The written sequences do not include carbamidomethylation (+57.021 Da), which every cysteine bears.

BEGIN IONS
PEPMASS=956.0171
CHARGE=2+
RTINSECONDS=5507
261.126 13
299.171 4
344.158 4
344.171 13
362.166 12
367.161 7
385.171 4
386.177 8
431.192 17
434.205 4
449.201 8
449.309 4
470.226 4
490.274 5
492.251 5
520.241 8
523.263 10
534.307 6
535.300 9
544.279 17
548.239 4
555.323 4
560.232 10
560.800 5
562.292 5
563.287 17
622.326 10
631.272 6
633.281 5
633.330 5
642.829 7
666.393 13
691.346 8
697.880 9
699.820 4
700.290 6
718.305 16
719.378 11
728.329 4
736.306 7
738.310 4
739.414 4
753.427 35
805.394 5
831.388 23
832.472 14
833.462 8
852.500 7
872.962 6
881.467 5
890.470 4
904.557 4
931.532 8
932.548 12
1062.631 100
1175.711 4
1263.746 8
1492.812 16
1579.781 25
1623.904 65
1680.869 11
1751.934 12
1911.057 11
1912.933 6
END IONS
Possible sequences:
1) ASEPYTSIPLVSHGQLVI (prob. 99%)
Modified residues: none; Molecular formula: C87H139N21O27; Cleavages seen: 10 of 17; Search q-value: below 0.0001; Protein match: Large ribosomal subunit protein mL44 (mrpl3, O43042); Location: 309-326; Species: Schizosaccharomyces pombe
Ions assigned:
1062.631  y10
1623.904  y15
753.427  y7
831.388  b8-H2O
718.305  b7-H2O
666.393  y6
1680.869  b16
520.241  a5
449.201  int PYTS
367.161  b4-H2O
736.306  b7
852.500  y8
534.307  int PLVSH
631.272  b6-H2O
562.292  int PYTSI
881.467  b17-H2O^2
548.239  b5
890.470  b17^2
385.171  b4
299.171  int GQL
1175.711  y11

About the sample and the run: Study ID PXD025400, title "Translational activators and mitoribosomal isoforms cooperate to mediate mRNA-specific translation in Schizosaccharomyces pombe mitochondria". The sample was prepared from Schizosaccharomyces pombe 927. Recorded for this sample: material: mitochondria; extract: anti-cMyc immunoprecipitate. Enzyme: trypsin. MS instrument: timsTOF Pro.